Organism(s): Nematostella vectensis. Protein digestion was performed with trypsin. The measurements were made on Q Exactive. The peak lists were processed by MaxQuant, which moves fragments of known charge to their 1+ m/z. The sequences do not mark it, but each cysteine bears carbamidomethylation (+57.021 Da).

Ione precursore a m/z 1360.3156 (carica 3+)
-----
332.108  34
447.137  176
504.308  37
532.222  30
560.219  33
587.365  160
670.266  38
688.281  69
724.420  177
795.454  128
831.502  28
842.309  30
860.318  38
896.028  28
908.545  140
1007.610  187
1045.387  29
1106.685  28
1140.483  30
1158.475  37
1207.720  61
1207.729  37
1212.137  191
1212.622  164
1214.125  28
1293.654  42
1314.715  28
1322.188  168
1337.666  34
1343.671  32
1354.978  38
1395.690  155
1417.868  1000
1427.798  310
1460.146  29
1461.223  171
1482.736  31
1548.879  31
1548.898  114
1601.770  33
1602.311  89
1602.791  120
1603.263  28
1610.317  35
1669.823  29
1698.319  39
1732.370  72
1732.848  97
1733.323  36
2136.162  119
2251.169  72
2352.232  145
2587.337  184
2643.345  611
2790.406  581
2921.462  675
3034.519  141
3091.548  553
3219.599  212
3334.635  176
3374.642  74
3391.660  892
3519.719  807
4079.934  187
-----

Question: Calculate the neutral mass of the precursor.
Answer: By the relation M = (m/z − 1.00728) × 3, M is 4077.925 Da.

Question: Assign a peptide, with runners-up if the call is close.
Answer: SDEDLGAGDQGLMFGYATDETDELMPLTVVLAHGLNKR (secure)

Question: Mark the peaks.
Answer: 587.365: y5+; 724.420: y6+; 795.454: y7+; 908.545: y8+; 1007.610: y9+; 504.308: y9++; 1106.685: y10+; 1207.729: y11+; 1417.868: y13+; 1548.898: y14+; 831.502: y15++; 896.028: y16++; 2136.162: y19+; 2251.169: y20+; 2352.232: y21+; 1212.137: y22++; 1293.654: y23++; 2643.345: y24+; 1322.188: y24++; 2790.406: y25+; 1395.690: y25++; 2921.462: y26+; 1461.223: y26++; 3034.519: y27+; 3091.548: y28+; 3219.599: y29+; 1610.317: y29++; 3334.635: y30+; 3391.660: y31+; 3519.719: y33+; 332.108: b3+; 447.137: b4+; 560.219: b5+; 688.281: b7+; 860.318: b9+; 1045.387: b11+; 1158.475: b12+; 1601.770: y29-NH3++; 3374.642: y31-NH3+; 670.266: b7-H2O+; 842.309: b9-H2O+; 1140.483: b12-H2O+; 532.222: a5+